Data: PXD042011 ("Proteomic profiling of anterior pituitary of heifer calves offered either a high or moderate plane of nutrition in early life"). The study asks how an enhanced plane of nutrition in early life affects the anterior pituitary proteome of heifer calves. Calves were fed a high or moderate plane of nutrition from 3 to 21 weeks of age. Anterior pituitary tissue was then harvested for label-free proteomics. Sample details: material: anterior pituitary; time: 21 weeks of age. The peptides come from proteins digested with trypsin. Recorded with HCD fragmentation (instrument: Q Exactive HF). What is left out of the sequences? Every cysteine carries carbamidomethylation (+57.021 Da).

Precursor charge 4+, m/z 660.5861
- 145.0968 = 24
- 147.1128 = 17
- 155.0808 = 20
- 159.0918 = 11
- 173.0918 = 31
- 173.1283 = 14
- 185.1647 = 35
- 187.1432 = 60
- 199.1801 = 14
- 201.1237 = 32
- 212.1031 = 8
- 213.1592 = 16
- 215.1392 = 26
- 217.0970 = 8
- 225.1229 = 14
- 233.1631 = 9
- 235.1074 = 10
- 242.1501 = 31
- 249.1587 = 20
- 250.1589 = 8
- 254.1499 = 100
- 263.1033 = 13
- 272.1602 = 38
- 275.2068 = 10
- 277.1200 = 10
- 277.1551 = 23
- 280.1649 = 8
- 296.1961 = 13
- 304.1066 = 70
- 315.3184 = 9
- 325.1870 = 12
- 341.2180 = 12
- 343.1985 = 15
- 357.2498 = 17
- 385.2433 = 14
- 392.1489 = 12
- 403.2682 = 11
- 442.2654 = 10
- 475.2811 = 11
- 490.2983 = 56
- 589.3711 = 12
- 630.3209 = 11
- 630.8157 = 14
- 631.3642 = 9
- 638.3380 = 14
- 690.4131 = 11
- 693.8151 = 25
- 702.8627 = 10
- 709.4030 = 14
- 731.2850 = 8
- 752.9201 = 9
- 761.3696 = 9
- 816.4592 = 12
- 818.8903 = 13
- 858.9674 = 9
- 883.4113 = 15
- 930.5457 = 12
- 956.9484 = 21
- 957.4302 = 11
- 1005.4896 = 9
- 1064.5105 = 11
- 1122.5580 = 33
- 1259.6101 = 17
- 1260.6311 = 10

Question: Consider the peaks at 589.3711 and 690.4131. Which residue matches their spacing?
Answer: They sit 101.0420 apart, and that matches threonine (T) (residue mass 101.0477).

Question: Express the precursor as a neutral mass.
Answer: 2638.315 Da. Working: subtract the proton mass 1.00728 from the m/z, then multiply by 4.

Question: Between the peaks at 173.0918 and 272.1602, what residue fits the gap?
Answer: Gap of 99.0684 observed, consistent with residue mass 99.0684 for valine (V).

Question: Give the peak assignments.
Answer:
b3-H2O	254.15
y5	490.30
b3	272.16
y11	1122.56
b2	173.09
a2	145.10
y17²⁺	956.95
b2-H2O	155.08
a4	357.25
y12	1259.61
y1	147.11
y16²⁺	883.41
internal-LQT	343.20
b4	385.24
y15²⁺	818.89
y6	589.37
internal-VLQ	341.22
internal-LQT-H2O	325.19
y4	403.27
y7	690.41
y12²⁺	630.32
y2	275.21
internal-TVLQ	442.27
y14²⁺	761.37

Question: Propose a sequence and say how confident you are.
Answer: ATVLQTLFEDYVHSSEETVSGAKK
Assignment confidence: 0.99